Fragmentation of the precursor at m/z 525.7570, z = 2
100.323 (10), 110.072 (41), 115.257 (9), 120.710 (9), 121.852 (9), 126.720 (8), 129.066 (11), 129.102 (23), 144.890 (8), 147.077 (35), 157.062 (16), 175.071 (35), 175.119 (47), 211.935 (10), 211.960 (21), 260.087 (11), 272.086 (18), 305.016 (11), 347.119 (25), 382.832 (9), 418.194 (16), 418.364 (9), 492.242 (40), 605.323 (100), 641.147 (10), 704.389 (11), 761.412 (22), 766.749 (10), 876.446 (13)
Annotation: 175.119 [y1] | 492.242 [y4] | 605.323 [y5] | 704.389 [y6] | 761.412 [y7] | 876.446 [y8] | 175.071 [b2] | 347.119 [b4] | 157.062 [b2-H2O] | 272.086 [b3-H2O] | 147.077 [a2] | 260.087 [internal-SDG]
Plausible peptides: {"SSDGVITTDR": "almost certain"}
Mods: none | Elemental formula: C41H71N13O19 | Mass error: +0.5 ppm | Share of listed intensity explained: 62% | Bonds covered: 6 of 9 | Protein: Putative lipoprotein YerB (yerB, O34968) | Protein positions: 230-239 | Stretches of unproven order: T7-D9

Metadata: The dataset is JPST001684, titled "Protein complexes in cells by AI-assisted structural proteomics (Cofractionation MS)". The specimen is from Bacillus subtilis subsp. subtilis str. 168. The study maps protein–protein interactions in Bacillus subtilis by combining in-cell crosslinking MS, co-fractionation MS and AlphaFold-Multimer structure prediction. In this co-fractionation dataset, lysates of cells crosslinked in vivo with DSSO and of untreated cells (three replicates each) were separated by size exclusion chromatography and fractions analysed by label-free LC-MS/MS to compare co-elution profiles. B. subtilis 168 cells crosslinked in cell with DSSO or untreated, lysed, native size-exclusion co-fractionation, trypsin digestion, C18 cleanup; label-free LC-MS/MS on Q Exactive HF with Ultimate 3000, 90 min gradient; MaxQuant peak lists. The sample: strain: 168. Digestion of the proteins employed trypsin.